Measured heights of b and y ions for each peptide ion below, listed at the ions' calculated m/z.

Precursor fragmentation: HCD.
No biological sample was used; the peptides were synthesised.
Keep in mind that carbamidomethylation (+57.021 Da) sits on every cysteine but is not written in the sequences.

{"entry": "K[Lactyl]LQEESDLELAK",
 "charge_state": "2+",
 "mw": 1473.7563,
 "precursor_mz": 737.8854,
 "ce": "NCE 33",
 "Mz": [147.113, 218.150, 314.207, 331.234, 442.266, 460.277, 571.309, 572.772, 573.361, 581.285, 688.388, 700.351, 775.420, 902.410, 904.462, 1015.494, 1033.505, 1144.537, 1161.563, 1257.621, 1274.647],
 "rel_int": [503, 291, 660, 395, 536, 293, 85, 129, 271, 41, 165, 42, 466, 344, 516, 166, 742, 1000, 974, 37, 352],
 "ion": ["y1", "y2", "b2", "y3", "b3", "y4", "b4", "b9^2", "y5", "y10^2", "y6", "b5", "y7", "b7", "y8", "b8", "y9", "b9", "y10", "b10", "y11"]}

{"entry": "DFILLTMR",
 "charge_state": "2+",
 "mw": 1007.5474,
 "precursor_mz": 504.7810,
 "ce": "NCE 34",
 "Mz": [175.119, 263.103, 306.159, 376.187, 407.207, 520.291, 633.375, 746.459],
 "rel_int": [172, 526, 47, 130, 218, 560, 1000, 475],
 "ion": ["y1", "b2", "y2", "b3", "y3", "y4", "y5", "y6"]}

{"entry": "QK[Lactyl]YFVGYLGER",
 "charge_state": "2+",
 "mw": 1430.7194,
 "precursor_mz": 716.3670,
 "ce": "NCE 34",
 "Mz": [175.119, 304.162, 329.182, 361.183, 398.205, 474.267, 492.245, 637.330, 639.314, 694.352, 793.420, 940.489, 1103.552, 1303.668],
 "rel_int": [258, 37, 203, 106, 20, 117, 86, 102, 12, 861, 500, 611, 1000, 62],
 "ion": ["y1", "y2", "b2", "y3", "b6^2", "y4", "b3", "y5", "b4", "y6", "y7", "y8", "y9", "y10"]}

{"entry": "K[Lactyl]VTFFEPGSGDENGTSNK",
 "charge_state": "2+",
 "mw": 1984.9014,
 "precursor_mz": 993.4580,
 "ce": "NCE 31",
 "Mz": [147.113, 261.156, 300.192, 348.188, 401.239, 449.235, 461.199, 504.715, 506.257, 548.308, 581.752, 619.290, 620.300, 646.273, 695.376, 749.342, 793.342, 824.419, 864.369, 921.391, 1008.423, 1065.444, 1122.547, 1162.497, 1291.540, 1438.608, 1585.677, 1686.724, 1785.793],
 "rel_int": [109, 42, 362, 149, 531, 19, 6, 5, 64, 73, 112, 23, 91, 20, 31, 141, 8, 58, 7, 109, 30, 34, 8, 1000, 66, 94, 8, 139, 14],
 "ion": ["y1", "y2", "b2", "y3", "b3", "y4", "y9^2", "y10^2", "y5", "b4", "y12^2", "b11^2", "y6", "y13^2", "b5", "y7", "y15^2", "b6", "y8", "y9", "y10", "y11", "b10", "y12", "y13", "y14", "y15", "y16", "y17"]}